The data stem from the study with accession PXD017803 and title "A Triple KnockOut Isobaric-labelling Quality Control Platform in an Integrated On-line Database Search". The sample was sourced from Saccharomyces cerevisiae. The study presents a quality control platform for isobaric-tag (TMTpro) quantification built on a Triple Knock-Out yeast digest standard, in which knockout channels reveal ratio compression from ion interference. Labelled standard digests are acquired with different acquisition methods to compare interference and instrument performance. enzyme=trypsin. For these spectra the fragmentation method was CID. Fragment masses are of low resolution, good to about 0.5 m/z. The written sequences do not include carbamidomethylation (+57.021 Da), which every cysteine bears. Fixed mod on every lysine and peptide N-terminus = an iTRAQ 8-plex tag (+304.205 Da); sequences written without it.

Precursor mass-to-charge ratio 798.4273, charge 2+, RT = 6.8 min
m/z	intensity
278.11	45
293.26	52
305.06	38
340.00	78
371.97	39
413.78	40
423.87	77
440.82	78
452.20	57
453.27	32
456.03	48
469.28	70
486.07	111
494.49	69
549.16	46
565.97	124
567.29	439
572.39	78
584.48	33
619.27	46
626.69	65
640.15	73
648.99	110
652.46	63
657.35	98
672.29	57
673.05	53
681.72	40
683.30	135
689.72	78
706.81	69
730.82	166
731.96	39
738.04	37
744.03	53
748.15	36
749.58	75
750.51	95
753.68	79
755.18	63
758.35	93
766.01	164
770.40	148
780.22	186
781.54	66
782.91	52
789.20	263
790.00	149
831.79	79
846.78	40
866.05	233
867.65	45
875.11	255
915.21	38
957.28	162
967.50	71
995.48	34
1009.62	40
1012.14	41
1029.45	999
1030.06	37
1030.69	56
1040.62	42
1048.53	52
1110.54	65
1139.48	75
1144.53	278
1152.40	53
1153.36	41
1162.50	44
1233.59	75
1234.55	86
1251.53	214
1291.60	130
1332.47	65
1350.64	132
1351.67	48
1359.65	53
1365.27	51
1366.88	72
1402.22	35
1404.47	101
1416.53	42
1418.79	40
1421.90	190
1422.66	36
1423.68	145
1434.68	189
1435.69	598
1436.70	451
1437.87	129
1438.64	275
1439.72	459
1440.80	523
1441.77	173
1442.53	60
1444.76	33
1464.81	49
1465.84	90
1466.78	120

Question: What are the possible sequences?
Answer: FDNGQGTQVVAR (high, 99%)

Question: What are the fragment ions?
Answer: 452.20 b1 | 549.16 b2-H2O | 567.29 b2 | 572.39 y5 | 789.20 parent-H2O^2+ | 1029.45 y10 | 1144.53 y11 | 1233.59 b9-H2O | 1234.55 b9-NH3 | 1251.53 b9 | 1350.64 b10 | 1351.67 b10 isotope

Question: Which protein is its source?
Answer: Cell division control protein 12 (CDC12, P32468), residues 252 to 263.